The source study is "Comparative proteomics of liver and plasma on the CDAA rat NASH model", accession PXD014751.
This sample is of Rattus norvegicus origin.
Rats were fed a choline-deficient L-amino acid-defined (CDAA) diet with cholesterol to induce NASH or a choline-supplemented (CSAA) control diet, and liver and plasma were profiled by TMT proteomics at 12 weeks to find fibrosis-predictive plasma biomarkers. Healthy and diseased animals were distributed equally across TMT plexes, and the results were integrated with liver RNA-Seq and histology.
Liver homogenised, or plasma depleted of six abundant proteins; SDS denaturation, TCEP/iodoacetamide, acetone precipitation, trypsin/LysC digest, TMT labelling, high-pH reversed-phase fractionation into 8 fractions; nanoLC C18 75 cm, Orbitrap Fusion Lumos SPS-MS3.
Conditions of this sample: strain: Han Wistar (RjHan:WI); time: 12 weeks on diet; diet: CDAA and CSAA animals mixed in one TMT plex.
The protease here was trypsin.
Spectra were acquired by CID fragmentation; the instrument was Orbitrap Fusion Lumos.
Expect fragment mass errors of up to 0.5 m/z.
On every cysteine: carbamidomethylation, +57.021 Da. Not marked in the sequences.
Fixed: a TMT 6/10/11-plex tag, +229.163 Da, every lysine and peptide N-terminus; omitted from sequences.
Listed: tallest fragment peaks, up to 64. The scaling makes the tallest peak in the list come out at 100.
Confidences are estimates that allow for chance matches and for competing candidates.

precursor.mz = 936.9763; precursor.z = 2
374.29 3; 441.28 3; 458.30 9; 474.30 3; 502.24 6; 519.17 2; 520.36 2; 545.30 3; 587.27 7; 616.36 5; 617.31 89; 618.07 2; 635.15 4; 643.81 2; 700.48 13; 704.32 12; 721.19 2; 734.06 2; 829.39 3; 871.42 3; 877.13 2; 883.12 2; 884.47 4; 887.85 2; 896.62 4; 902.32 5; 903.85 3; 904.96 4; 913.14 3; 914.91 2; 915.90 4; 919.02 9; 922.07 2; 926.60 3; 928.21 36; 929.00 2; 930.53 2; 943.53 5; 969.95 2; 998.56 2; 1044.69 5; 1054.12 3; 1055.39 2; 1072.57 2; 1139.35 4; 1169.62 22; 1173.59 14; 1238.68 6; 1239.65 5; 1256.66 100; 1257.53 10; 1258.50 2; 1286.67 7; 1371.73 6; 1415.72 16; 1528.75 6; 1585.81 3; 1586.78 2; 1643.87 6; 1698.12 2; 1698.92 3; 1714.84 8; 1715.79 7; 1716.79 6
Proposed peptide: GSQDSPENELELGLR
Confidence: 99%
PTMs: only the fixed ones
Precursor mass error: -2.5 ppm
Share of listed intensity explained: 74%
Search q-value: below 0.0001
Assigned peaks:
mz,ion
458.30,y4
587.27,y5
700.48,y6
943.53,y8
1072.57,y9
1169.62,y10
1256.66,y11
1371.73,y12
374.29,b2
502.24,b3
617.31,b4
704.32,b5
930.53,b7
1173.59,b9
1286.67,b10
1415.72,b11
1528.75,b12
1585.81,b13
1698.92,b14
441.28,y4-NH3
926.60,y8-NH3
1238.68,y11-H2O
474.30,a3
928.21,p-H2O^2+
1257.53,y11 isotope